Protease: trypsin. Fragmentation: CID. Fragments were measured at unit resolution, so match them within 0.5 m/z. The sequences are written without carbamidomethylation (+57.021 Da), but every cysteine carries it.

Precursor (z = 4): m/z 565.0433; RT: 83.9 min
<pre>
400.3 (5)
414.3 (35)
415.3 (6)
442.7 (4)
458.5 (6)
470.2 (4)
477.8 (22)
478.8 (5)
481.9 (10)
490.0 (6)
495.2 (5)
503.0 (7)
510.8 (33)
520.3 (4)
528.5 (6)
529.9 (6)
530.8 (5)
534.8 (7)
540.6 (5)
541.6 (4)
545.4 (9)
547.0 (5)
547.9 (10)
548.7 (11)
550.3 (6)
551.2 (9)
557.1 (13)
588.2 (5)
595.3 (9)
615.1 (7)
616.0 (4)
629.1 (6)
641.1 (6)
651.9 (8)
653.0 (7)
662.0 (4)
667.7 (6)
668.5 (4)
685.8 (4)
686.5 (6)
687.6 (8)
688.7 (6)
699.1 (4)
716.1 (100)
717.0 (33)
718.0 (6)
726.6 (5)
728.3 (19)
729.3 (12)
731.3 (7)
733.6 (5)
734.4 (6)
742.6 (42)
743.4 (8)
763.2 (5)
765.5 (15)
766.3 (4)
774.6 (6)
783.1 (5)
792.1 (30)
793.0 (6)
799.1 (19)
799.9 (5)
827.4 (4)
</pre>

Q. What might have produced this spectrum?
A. KELDELVGAIEEHFFQPQK
Confidence: 99%

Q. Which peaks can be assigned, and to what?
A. 414.3 is b7++, 477.8 is y12+++, 510.8 is y13+++, 548.7 is y14+++, 595.3 is y9++, 687.6 is y11++, 716.1 is y12++, 728.3 is b6+, 729.3 is b6+ iso1, 765.5 is y13++, 827.4 is b7+

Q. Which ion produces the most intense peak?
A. Peak at m/z 716.1, assigned y12++: the last 12 residues (GAIEEHFFQPQK), charge 2+.

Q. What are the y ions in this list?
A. y9, y11, y12, y13 and y14.

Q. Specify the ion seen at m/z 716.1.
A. Peak m/z 716.1 -> y12++: the last 12 residues (GAIEEHFFQPQK), charge 2+.

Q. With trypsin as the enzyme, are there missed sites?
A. The count is 1, after K1.